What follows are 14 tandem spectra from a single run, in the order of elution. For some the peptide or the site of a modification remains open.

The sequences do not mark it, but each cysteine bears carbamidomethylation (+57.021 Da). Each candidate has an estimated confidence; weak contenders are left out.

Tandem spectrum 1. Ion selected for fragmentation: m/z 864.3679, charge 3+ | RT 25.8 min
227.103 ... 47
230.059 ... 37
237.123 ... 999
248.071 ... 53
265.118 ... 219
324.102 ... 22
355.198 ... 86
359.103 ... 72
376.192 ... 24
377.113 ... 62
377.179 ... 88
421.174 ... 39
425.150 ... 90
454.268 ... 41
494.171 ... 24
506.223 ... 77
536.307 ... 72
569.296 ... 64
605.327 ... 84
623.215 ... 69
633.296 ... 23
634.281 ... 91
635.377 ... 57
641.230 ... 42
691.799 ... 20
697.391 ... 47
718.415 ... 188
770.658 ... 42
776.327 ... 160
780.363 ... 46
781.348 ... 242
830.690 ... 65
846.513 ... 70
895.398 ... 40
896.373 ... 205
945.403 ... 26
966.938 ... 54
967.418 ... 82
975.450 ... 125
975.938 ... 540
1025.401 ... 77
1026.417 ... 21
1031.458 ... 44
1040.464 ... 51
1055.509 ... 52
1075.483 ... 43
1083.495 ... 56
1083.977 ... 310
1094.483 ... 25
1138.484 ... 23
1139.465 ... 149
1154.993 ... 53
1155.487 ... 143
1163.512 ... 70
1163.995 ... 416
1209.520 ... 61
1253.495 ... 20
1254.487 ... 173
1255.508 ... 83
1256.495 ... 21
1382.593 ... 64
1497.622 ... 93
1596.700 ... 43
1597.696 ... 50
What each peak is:
377.179: y3
506.223: y4
634.281: y5
781.348: y6
896.373: y7
1139.465: y9
1254.487: y10
1382.593: y11
691.799: y11++
1497.622: y12
1596.700: y13
975.938: y16++
1040.464: y17++
1083.977: y18++
1163.995: y19++
776.327: y19+++
830.690: y20+++
265.118: b2
425.150: b3
641.230: b5
1094.483: b9
1209.520: b10
966.938: y16-H2O++
967.418: y16-NH3++
1031.458: y17-H2O++
1075.483: y18-NH3++
1154.993: y19-H2O++
1155.487: y19-NH3++
494.171: b4-H2O
623.215: b5-H2O
237.123: a2
227.103: internal EP
230.059: internal CS-H2O
248.071: internal CS
324.102: internal YC
355.198: internal PEK
359.103: internal CSE-H2O
377.113: internal CSE
454.268: internal PEKV
569.296: internal PEKVD
697.391: internal PEKVDK
1597.696: y13 M+1
Peptide call: TYCSEPEKVDKDNEDFQESN[Deamidated]R (90%)

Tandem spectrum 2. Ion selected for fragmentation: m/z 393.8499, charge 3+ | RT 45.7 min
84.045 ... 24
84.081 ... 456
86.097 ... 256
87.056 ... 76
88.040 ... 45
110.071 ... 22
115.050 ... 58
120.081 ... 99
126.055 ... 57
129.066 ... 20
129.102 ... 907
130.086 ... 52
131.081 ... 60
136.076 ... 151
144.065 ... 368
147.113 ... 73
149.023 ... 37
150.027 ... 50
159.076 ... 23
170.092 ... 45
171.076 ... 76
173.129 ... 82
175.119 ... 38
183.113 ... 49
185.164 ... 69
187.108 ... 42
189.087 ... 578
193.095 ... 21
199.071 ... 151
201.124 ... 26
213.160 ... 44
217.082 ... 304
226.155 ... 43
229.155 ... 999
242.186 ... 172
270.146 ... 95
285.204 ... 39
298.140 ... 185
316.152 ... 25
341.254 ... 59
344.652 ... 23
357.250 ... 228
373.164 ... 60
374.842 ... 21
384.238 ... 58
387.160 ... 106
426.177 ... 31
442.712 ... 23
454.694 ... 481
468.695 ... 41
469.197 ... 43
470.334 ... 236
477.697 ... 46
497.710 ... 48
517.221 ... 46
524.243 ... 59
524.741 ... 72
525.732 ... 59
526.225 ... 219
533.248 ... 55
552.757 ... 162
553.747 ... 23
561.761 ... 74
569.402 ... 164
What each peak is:
147.113: y1
187.108: y3++
316.152: y5++
526.225: y8++
285.204: b2
468.695: b7++
517.221: b8++
129.102: y1-H2O
130.086: y1-NH3
226.155: y2-H2O
84.045: imm(E-H2O)
84.081: imm(K-NH3)
469.197: b7++ M+1
Peptide call: KRPEEEEPK with a calcium ion in place of two protons (+37.947 Da) (unlocalised) (40%); or none of these (60%)

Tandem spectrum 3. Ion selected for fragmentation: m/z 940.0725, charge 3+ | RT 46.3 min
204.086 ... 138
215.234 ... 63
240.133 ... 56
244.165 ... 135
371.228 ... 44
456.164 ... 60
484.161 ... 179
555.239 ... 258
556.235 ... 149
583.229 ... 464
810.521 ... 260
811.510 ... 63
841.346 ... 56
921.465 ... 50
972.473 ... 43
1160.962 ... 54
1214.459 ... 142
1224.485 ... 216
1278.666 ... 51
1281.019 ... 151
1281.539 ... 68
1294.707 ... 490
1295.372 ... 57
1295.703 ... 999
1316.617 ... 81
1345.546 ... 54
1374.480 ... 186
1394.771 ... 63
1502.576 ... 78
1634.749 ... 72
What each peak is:
841.346: y6
1214.459: y9
1374.480: y10
1502.576: y11
1224.485: y21++
1281.019: y22++
1345.546: y23++
371.228: b3
1316.617: b13
240.133: b2-H2O
Peptide call: KQ[Deamidated]LGAGSIEECAAKCEEDEEFTCR (70%); or KQLGAGSIEECAAKCEEDEEFTCR selected as M+1 (15%)
The extra dalton could be deamidation or an isotope peak.

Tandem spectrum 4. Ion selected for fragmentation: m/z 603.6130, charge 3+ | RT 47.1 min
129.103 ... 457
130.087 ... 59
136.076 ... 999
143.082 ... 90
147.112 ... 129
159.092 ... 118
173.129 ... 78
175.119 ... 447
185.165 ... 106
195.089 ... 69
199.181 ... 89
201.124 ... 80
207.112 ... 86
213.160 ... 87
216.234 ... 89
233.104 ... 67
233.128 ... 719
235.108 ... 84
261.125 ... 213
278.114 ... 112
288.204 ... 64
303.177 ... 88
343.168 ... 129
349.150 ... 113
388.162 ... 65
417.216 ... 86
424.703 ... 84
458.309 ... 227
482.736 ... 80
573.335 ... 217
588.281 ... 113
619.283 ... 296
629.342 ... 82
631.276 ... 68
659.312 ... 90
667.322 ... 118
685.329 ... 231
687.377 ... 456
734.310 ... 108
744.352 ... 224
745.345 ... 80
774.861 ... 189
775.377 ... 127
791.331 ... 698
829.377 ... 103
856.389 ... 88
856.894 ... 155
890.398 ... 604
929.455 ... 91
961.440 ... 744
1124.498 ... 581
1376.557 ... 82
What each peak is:
175.119: y1
619.283: y4
734.310: y5
791.331: y6
890.398: y7
961.440: y8
1124.498: y9
774.861: y13++
856.389: y14++
261.125: b2
685.329: b6
343.168: b6++
424.703: b7++
667.322: b6-H2O
233.128: a2
173.129: internal TV-CO
201.124: internal TV
207.112: internal YA-CO
235.108: internal YA
388.162: internal SHY
136.076: imm(Y)
159.092: imm(W)
856.894: y14++ M+1
Peptide call: PYTVSHYAVGDEWER (99%)

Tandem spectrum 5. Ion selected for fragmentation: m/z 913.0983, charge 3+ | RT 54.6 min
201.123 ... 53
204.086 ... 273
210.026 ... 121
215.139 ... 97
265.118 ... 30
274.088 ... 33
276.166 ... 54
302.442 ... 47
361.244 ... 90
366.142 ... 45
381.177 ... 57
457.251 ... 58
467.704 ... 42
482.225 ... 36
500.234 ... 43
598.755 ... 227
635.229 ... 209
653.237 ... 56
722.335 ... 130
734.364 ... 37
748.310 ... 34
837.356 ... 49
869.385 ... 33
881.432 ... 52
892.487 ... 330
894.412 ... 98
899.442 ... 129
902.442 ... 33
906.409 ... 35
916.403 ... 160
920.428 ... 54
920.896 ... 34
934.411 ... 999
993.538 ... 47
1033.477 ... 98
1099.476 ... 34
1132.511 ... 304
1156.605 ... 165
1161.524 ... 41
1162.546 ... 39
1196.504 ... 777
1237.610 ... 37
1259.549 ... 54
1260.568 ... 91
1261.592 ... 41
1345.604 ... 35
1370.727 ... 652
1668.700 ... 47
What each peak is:
276.166: y2
722.335: y6
837.356: y7
934.411: y8
467.704: y8++
1033.477: y9
1161.524: y10
1162.546: y21++
899.442: b8
1261.592: b12
902.442: b17++
916.403: y8-H2O
1259.549: y11-NH3
1345.604: y12-H2O
881.432: b8-H2O
Peptide call: EGVQKEDIPPAD[Dehydrated]LSDQVPDTESETR (15%); or EGVQKEDIPPADLSD[Dehydrated]QVPDTESETR (15%); or EGVQKEDIPPADLS[Dehydrated]DQVPDTESETR (5%); or none of these (65%)
Same sequence; the site is what is uncertain.

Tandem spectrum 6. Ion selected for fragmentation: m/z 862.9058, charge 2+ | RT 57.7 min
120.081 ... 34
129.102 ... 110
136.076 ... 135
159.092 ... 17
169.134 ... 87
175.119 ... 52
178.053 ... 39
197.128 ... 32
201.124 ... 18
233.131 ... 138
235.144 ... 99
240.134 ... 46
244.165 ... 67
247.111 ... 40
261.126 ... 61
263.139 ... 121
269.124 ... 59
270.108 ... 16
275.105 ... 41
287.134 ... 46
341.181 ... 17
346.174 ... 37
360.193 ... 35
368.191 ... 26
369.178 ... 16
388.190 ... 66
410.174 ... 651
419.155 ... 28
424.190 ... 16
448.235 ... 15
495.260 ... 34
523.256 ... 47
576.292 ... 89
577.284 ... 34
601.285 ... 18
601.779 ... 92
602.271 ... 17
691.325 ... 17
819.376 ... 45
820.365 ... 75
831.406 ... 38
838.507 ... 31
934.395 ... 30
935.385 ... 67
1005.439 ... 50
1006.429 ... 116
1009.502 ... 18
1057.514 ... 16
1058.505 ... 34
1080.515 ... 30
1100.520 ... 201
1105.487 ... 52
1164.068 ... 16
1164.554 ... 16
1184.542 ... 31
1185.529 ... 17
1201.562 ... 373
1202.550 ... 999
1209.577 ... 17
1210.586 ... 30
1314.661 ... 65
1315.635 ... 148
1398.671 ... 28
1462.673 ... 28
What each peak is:
175.119: y1
448.235: y3
576.292: y4
691.325: y5
820.365: y6
935.385: y7
1006.429: y8
1105.487: y9
1202.550: y10
601.779: y10++
1315.635: y11
1462.673: y12
263.139: b2
410.174: b3
523.256: b4
1184.542: y10-H2O
1185.529: y10-NH3
1398.671: y12-CH4SO
346.174: b3-CH4SO
235.144: a2
169.134: internal PV-CO
197.128: internal PV
233.131: internal M[Oxidation]L-CO
247.111: internal VM[Oxidation]
261.126: internal M[Oxidation]L
360.193: internal VM[Oxidation]L
136.076: imm(Y)
Peptide call: YVM[Oxidation]LPVADQ[Deamidated]DQCIR (95%)

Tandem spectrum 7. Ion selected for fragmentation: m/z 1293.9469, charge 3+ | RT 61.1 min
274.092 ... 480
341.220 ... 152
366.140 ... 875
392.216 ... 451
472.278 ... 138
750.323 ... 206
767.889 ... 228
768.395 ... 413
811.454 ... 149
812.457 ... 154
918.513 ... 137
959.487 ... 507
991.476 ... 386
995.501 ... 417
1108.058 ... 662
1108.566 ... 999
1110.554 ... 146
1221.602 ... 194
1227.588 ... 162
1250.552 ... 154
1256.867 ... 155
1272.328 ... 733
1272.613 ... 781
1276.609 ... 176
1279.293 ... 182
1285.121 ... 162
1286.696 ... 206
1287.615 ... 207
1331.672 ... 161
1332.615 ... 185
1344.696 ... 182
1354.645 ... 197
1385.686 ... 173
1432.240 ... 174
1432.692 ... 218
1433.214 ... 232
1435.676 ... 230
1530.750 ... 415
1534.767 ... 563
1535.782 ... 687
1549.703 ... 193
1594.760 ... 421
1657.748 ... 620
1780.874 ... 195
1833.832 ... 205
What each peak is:
392.216: y4
750.323: y7
991.476: y9
1354.645: y12
918.513: b8
1530.750: b13
1780.874: b15
959.487: b16++
1287.615: precursor-NH3+++
Peptide call: TPGIWLLHCHVTDHIHAGM[Oxidation]ETTYTVLQNEDTKSG selected as M+2 (60%); or none of these (40%)

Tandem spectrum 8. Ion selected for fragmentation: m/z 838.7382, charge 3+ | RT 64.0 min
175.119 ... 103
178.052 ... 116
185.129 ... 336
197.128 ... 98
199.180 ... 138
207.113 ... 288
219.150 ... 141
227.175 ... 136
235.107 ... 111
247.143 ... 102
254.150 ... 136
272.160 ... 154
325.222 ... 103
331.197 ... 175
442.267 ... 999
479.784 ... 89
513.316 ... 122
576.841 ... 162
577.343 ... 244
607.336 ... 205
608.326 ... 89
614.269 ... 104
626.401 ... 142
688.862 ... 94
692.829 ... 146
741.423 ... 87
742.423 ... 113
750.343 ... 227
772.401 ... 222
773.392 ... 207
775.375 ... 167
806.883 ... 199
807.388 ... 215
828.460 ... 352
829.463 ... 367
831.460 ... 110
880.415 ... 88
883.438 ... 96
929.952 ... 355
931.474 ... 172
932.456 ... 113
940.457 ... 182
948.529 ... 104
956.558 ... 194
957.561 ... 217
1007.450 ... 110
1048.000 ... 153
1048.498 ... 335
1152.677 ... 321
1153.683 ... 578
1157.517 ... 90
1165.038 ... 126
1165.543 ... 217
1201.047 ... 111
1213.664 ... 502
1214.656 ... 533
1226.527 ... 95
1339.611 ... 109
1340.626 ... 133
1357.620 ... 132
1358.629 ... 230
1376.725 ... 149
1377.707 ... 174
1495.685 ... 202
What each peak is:
442.267: y4
931.474: y8
1213.664: y11
607.336: y11++
1376.725: y12
688.862: y12++
1048.000: y18++
1165.038: y20++
185.129: b2
272.160: b3
254.150: b3-H2O
1048.498: y18++ M+1
1165.543: y20++ M+1
Peptide call: IASFSQ[Deamidated]NCDIYPGKDFVQPPTK selected as M+1 (55%); or IASFSQ[Deamidated]N[Deamidated]CDIYPGKDFVQPPTK (20%); or IASFSQNCDIYPGKDFVQ[Deamidated]PPTK selected as M+1 (10%)

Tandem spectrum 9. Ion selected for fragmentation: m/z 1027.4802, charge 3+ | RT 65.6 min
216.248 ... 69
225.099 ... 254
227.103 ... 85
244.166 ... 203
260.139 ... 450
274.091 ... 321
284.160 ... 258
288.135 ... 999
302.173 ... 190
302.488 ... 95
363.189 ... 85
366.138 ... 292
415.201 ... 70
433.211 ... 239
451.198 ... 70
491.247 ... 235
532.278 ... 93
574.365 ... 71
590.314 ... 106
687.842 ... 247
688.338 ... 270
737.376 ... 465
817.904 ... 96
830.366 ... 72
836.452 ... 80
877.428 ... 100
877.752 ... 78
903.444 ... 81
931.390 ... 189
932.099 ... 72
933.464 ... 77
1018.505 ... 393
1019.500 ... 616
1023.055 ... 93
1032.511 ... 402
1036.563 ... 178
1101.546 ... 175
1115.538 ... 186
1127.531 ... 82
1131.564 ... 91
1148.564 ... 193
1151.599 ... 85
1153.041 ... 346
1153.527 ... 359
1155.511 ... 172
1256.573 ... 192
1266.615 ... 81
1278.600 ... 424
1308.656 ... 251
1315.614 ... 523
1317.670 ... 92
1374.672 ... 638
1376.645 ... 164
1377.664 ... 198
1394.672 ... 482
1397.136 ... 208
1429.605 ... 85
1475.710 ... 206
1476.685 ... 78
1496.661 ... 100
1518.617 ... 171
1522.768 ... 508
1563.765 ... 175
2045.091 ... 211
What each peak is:
574.365: y5
1148.564: y10
1374.672: y12
687.842: y12++
1475.710: y13
1153.041: y19++
1315.614: y22++
1397.136: y23++
288.135: b2
451.198: b3
1476.685: b11
1131.564: y10-NH3
260.139: a2
688.338: y12++ M+1
Peptide call: TWYPEVPKCEWETPEGCEQ[Deamidated]VLTGKR (85%); or none of these (15%)

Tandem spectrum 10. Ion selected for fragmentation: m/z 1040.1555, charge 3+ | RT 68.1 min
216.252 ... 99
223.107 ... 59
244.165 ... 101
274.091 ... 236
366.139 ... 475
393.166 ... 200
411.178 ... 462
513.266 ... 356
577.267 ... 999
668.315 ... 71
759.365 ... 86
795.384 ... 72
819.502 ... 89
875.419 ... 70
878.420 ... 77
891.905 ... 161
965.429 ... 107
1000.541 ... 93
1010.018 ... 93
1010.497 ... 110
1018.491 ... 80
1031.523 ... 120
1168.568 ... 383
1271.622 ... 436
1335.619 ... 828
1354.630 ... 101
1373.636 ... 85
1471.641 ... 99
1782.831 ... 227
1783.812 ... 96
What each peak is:
577.267: y5
875.419: y8
1335.619: y12
668.315: y12++
411.178: b3
965.429: b8
1782.831: b15
891.905: b15++
513.266: y5-CH4SO
1271.622: y12-CH4SO
759.365: y14-H2O++
393.166: b3-H2O
1018.491: precursor-CH4SO+++
Peptide call: WSHPPSCIKTDCLSLPSFENAIPM[Oxidation]GEK selected as M+1 (55%); or none of these (45%)

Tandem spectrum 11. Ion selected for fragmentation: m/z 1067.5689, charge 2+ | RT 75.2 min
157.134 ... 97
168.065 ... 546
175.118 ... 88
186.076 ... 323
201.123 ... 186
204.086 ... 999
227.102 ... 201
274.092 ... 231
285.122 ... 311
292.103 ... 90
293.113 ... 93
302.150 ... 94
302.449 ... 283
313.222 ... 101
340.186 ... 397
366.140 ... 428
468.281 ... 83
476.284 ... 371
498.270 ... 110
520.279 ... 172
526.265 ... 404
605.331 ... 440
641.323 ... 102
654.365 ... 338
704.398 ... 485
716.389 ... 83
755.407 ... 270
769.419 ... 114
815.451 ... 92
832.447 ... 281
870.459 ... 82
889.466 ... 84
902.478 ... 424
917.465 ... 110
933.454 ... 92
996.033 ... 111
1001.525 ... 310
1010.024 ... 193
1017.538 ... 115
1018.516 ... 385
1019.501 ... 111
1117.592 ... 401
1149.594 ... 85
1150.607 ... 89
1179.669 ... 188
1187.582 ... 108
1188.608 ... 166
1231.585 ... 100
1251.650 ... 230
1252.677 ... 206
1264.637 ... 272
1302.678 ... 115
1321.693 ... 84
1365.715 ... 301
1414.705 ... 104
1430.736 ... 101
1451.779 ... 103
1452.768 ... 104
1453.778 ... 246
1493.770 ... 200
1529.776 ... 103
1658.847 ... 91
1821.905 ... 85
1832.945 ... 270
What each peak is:
302.150: y2
641.323: y5
769.419: y6
870.459: y7
1017.538: y8
1302.678: y11
1430.736: y12
1529.776: y13
1658.847: y14
1821.905: y15
313.222: b3
476.284: b4
605.331: b5
704.398: b6
832.447: b7
889.466: b8
1018.516: b9
1117.592: b10
1264.637: b11
1365.715: b12
1832.945: b16
1010.024: b17++
526.265: y4-H2O
1001.525: b17-NH3++
157.134: a2
340.186: internal PQ[Deamidated]L
468.281: internal KPQ[Deamidated]L
Peptide call: ALKYEVQGEVFTKPQ[Deamidated]LWP (95%)

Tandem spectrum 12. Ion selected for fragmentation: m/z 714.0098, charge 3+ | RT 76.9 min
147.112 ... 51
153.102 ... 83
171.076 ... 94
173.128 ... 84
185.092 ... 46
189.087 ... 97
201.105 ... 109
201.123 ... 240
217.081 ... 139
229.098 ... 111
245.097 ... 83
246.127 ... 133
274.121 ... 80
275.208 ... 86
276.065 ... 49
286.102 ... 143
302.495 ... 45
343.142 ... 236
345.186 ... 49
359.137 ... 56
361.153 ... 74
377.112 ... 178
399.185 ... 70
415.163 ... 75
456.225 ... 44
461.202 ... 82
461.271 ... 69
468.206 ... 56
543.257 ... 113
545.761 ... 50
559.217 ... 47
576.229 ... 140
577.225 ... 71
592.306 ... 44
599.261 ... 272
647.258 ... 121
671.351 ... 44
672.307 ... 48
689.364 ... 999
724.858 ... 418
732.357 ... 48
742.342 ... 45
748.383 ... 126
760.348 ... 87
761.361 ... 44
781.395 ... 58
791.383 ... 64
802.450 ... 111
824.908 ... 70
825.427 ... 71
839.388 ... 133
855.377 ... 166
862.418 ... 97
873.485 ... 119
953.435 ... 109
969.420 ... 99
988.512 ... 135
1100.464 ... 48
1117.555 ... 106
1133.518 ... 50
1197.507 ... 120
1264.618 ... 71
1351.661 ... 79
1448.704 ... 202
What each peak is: none made
Peptide call: unassigned

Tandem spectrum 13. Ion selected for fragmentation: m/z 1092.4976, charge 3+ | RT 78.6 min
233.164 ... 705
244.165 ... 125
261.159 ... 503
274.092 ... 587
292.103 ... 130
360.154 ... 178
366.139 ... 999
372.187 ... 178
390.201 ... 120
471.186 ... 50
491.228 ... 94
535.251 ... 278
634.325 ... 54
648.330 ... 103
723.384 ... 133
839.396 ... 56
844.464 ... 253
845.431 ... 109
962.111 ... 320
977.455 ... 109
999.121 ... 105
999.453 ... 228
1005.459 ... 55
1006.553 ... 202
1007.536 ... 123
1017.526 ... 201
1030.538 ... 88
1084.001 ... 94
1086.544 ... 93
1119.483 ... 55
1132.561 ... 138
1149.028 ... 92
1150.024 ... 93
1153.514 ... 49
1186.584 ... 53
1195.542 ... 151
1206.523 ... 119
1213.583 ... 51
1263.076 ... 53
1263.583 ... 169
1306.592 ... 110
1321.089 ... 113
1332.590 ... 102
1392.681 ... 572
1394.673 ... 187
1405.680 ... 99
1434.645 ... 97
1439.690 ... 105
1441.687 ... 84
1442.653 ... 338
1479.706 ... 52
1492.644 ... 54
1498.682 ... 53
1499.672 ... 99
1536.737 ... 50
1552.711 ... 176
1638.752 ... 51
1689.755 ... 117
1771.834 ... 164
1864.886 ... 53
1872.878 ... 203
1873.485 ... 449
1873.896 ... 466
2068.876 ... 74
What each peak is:
390.201: y3
1132.561: y10
1405.680: y12
1442.653: b25++
1499.672: b26++
372.187: y3-H2O
1017.526: y9-H2O
977.455: y16-H2O++
1321.089: y22-H2O++
Peptide call: KCAPGTCQNLDGSYRCICPPGYSLQNEK selected as M+2 (35%); or none of these (65%)

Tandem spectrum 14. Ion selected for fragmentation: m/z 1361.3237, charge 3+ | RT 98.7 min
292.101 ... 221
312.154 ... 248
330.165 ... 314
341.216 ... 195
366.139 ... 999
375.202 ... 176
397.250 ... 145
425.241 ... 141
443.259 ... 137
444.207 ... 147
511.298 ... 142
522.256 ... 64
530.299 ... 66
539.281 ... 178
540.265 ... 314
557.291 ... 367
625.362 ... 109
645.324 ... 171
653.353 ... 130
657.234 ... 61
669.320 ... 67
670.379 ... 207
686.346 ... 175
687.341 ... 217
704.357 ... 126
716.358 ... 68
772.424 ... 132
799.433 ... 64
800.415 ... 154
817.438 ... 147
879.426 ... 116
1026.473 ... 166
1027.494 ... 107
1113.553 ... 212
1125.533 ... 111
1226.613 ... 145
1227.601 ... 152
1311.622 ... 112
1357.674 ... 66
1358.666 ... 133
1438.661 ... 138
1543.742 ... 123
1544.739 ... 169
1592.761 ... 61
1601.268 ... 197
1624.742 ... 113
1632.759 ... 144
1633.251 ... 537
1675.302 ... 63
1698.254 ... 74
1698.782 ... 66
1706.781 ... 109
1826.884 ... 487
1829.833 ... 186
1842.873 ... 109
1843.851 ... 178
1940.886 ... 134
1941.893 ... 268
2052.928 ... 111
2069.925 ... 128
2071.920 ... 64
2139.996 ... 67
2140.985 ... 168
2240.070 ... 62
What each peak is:
397.250: y3
511.298: y4
1113.553: y9
1226.613: y10
1357.674: y11
1543.742: y12
1826.884: y15
1941.893: y16
2069.925: y17
2140.985: y18
2240.070: y19
1633.251: y28++
1706.781: y29++
330.165: b3
557.291: b5
670.379: b6
817.438: b7
1842.873: b16
2052.928: y17-NH3
1026.473: y17-H2O++
1624.742: y28-NH3++
1698.254: y29-NH3++
312.154: b3-H2O
425.241: b4-H2O
539.281: b5-H2O
540.265: b5-NH3
653.353: b6-NH3
799.433: b7-H2O
800.415: b7-NH3
341.216: internal INL
375.202: internal NLF
444.207: internal DTIN
530.299: internal PATLF
645.324: internal PATLFD
1544.739: y12 M+1
Peptide call: IDTINLFPATLFDAYM[Oxidation]VAQN[Deamidated]PGEWMLSCQNLNHLK (60%); or IDTINLFPATLFDAYM[Oxidation]VAQ[Deamidated]NPGEWMLSCQNLNHLK (20%); or none of these (20%)
Same sequence; the site is what is uncertain.

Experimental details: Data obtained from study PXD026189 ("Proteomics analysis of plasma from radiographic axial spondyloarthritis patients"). The biological source of the sample is Homo sapiens. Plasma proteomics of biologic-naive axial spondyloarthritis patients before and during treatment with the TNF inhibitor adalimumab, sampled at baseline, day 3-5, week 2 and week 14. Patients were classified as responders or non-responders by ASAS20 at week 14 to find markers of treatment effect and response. Sample details: material: depleted plasma; time: baseline; treatment: none (pre-treatment); clinical group: axial spondyloarthritis, non-responder. Peptides were generated by digestion with trypsin. The instrument used was Q Exactive HF.